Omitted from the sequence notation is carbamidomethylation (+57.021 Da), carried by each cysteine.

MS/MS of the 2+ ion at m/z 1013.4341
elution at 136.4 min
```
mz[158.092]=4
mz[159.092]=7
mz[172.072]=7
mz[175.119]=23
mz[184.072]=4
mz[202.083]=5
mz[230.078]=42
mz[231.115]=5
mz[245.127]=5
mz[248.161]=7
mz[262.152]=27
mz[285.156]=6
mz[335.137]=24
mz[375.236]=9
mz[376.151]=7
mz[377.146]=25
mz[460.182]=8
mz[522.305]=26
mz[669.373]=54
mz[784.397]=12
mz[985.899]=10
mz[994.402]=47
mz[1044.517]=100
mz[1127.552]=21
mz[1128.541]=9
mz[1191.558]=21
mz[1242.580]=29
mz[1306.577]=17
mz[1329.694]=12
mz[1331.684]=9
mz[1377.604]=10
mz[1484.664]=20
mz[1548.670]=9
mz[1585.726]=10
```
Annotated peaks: 158.09 is y1-NH3, 172.07 is internal-GN, 175.12 is y1, 202.08 is a2, 230.08 is b2, 245.13 is y2-NH3, 262.15 is y2, 375.24 is y3, 376.15 is internal-PYD, 377.15 is b3, 460.18 is b4-H2O, 522.31 is y4, 669.37 is y5, 784.40 is y6, 1044.52 is y8, 1127.55 is y9-CH4SO, 1191.56 is y9, 1242.58 is y10-CH4SO, 1306.58 is y10, 1377.60 is y11, 1548.67 is y13, 1585.73 is y14-CH4SO
Assignment: NDFTGNADM[Oxidation]PYDFFLSR (0.99)
Monoisotopic mass: 2024.8574 Da; Precursor error: -1.9 ppm; Explained intensity: 75%; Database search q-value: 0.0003; Observed mass: 2024.854 Da

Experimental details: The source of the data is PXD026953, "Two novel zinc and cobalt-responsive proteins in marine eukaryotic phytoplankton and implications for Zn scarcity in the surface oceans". Sample details: organism: Thalassiosira pseudonana; strain: CCMP1335; material: whole cells; treatment: cobalt added (no zinc); time: log phase; medium: EDTA-buffered trace metal seawater medium. The digesting enzyme was trypsin. Mass spectrometer: Q Exactive.